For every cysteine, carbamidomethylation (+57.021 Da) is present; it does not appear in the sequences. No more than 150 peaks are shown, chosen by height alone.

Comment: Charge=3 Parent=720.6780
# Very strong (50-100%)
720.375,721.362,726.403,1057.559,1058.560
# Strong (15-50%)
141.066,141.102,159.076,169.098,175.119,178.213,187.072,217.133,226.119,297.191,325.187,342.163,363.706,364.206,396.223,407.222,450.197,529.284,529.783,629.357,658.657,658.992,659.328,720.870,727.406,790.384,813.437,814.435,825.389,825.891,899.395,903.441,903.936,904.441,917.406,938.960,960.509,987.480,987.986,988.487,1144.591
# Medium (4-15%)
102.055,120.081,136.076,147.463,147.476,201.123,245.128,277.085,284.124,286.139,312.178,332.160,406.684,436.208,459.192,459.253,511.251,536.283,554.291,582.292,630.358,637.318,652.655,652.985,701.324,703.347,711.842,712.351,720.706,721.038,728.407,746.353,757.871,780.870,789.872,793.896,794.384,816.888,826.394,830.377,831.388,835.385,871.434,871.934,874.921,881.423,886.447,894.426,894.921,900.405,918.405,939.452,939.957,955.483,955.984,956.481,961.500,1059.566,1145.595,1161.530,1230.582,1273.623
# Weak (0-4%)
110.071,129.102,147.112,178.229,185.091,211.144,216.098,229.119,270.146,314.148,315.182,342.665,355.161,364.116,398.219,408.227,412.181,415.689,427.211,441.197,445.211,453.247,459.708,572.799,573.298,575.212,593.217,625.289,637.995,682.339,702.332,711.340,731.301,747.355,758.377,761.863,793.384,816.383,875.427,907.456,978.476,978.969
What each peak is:
y1: 175.119
y2: 312.178
y3: 459.253
y5: 629.357
y5^2: 315.182
y6: 726.403
y6^2: 363.706
y7: 813.437
y7^2: 407.222
y8: 960.509
y9: 1057.559
y9^2: 529.284
y10: 1144.591
y10^2: 572.799
y11: 1273.623
y11^2: 637.318
y14^2: 789.872
y15^2: 825.389
y16^2: 874.921
y17^2: 903.441
y18^2: 938.960
y19^2: 987.480
y19^3: 658.657
b2: 187.072
b3: 284.124
b4: 355.161
b5: 412.181
b6: 511.251
b7: 582.292
y7-H2O^2: 398.219
y14-CH4SO^2: 757.871
y14-H2O^2: 780.870
y15-CH4SO^2: 793.384
y15-H2O^2: 816.383
y15-NH3^2: 816.888
y17-CH4SO^2: 871.434
y17-H2O^2: 894.426
y19-CH4SO^2: 955.483
y19-H2O^2: 978.476
a2: 159.076
a7: 554.291
int PA-CO: 141.102
int PA: 169.098
int SP: 185.091
int PF-CO: 217.133
int PAG: 226.119
int PF: 245.128
int M[+15.9949]E: 277.085
int SPF-H2O: 314.148
int PAGV: 325.187
int SPF: 332.160
int M[+15.9949]ES: 364.116
int PAGVA: 396.223
int PAGVAG: 453.247
imm E: 102.055
imm H: 110.071
imm F: 120.081
y6^2 isotope: 364.206
y9^2 isotope: 529.783
y10^2 isotope: 573.298
y5 isotope: 630.358
y19^3 isotope: 658.992
y19^3 2nd isotope: 659.328
y6 isotope: 727.406
y6 2nd isotope: 728.407
y14-CH4SO^2 isotope: 758.377
y14^2 isotope: 790.384
y7 isotope: 814.435
y15^2 isotope: 825.891
y15^2 2nd isotope: 826.394
y17-CH4SO^2 isotope: 871.934
y16^2 isotope: 875.427
y17-H2O^2 isotope: 894.921
y17^2 isotope: 903.936
y17^2 2nd isotope: 904.441
y18^2 isotope: 939.452
y18^2 2nd isotope: 939.957
y19-CH4SO^2 isotope: 955.984
y19-CH4SO^2 2nd isotope: 956.481
y8 isotope: 961.500
y19-H2O^2 isotope: 978.969
y19^2 isotope: 987.986
y19^2 2nd isotope: 988.487
y9 isotope: 1058.560
y9 2nd isotope: 1059.566
y10 isotope: 1145.595
Peptide call: GEPAGVAGTM[+15.9949]ESPFSPGLFHR [99%]
Mods: oxidation on M10
Molecular formula: C95H142N26O30S
Mass error: +0.7 ppm
Explained intensity: 70%
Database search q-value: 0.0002
Residues whose order the peaks leave open: G1-E2, G8-M10, G17-L18

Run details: Recorded for this sample: run type: standard; material: synthetic tryptic peptide pool. Spectra were recorded on Orbitrap Fusion ETD using HCD fragmentation. The peptides are synthetic standards.